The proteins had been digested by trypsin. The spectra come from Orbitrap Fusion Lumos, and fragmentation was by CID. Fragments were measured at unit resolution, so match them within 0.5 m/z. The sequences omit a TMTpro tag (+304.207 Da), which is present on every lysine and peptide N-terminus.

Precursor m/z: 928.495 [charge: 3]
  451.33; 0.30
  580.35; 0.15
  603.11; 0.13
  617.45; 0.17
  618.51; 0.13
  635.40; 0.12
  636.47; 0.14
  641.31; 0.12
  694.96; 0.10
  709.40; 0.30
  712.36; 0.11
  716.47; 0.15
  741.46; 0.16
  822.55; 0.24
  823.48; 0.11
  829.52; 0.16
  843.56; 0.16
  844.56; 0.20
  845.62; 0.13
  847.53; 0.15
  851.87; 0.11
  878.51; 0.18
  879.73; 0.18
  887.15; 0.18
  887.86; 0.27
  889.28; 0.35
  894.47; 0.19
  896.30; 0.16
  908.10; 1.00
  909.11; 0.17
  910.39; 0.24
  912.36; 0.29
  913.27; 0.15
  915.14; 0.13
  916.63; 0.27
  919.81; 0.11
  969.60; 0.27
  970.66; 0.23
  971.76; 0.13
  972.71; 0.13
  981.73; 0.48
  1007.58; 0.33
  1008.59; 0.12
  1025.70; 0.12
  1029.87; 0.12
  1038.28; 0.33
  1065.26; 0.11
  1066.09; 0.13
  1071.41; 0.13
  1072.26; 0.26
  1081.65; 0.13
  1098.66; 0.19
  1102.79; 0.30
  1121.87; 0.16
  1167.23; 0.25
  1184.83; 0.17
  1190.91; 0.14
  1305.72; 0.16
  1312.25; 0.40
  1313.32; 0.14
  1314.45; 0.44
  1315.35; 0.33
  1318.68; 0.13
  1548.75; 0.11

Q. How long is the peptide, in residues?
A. 18 residues.

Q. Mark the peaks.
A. 451.33 y1 | 580.35 y2 | 617.45 b3 | 709.40 y3 | 716.47 b4 | 822.55 y4 | 823.48 y4 M+1 | 843.56 b12²⁺ | 844.56 b5 | 845.62 b5 M+1 | 889.28 y12²⁺ | 908.10 b13²⁺ | 969.60 y5 | 972.71 b14-H2O²⁺ | 981.73 b14²⁺ | 1007.58 b6 | 1008.59 b6 M+1 | 1025.70 y14-H2O²⁺ | 1038.28 b15²⁺ | 1081.65 y6-NH3 | 1098.66 y6 | 1102.79 b16²⁺ | 1167.23 b17²⁺ | 1190.91 y17²⁺

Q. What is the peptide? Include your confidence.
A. VNVVQYPELSDHEFIEEK (almost certain, 99%)